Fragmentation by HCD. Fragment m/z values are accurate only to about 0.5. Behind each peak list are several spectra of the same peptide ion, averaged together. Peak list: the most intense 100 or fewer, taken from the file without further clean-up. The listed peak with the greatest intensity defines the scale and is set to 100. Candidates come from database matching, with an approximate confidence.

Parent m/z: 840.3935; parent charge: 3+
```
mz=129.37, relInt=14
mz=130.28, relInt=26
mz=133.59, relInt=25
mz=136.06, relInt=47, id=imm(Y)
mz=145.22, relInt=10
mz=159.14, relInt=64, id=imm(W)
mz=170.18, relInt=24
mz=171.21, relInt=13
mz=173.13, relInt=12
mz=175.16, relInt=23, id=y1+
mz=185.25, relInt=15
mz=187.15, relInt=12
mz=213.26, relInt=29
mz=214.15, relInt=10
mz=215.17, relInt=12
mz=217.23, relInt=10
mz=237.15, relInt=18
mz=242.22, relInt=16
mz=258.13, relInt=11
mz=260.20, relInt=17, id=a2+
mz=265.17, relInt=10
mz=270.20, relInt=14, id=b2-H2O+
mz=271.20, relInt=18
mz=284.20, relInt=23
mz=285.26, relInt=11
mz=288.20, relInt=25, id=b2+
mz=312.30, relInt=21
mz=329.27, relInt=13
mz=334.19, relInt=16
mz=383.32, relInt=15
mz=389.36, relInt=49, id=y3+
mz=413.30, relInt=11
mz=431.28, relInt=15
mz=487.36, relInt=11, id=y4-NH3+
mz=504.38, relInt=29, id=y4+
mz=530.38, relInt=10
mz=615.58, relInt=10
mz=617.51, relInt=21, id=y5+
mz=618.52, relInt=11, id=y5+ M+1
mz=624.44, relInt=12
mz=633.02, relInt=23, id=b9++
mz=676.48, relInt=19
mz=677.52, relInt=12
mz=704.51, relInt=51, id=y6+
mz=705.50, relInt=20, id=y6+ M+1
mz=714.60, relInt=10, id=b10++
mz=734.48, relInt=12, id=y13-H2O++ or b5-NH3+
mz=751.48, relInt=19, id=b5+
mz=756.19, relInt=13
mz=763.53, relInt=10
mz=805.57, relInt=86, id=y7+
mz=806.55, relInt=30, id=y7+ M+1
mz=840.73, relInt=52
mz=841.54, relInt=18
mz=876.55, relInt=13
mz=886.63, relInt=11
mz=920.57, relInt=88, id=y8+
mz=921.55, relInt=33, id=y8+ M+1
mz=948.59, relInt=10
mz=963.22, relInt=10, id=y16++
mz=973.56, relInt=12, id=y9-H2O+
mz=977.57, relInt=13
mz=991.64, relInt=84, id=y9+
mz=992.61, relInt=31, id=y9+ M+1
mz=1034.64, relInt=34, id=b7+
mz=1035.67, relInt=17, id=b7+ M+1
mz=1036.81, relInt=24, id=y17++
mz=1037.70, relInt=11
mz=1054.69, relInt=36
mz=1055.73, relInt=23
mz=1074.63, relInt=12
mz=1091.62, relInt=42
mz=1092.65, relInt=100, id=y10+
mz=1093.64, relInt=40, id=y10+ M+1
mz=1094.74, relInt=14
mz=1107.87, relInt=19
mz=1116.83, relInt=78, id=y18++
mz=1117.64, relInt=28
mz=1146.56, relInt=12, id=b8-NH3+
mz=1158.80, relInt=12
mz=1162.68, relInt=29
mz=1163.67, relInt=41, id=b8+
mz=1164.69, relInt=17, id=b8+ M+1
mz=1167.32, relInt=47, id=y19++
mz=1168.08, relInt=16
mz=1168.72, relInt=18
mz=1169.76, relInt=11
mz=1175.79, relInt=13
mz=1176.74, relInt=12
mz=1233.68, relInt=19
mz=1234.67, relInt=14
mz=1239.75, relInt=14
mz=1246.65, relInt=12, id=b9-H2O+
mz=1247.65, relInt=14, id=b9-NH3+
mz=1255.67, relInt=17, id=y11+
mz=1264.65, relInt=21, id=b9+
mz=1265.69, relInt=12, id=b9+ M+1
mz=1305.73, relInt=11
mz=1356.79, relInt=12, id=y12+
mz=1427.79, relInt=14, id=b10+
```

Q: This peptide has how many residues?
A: It contains 20 residues.

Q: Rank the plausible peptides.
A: WTC[Carbamidomethyl]FRPWETYTADTSIDLTR
Confidence: 99%

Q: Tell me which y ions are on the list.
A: y1, y3, y4, y5, y6, y7, y8, y9, y10, y11, y12, y16, y17, y18 and y19.

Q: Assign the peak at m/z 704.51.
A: For m/z 704.51, the assignment is y6+: the last 6 residues (SIDLTR), charge 1+.

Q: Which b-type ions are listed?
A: b2, b5, b7, b8, b9 and b10.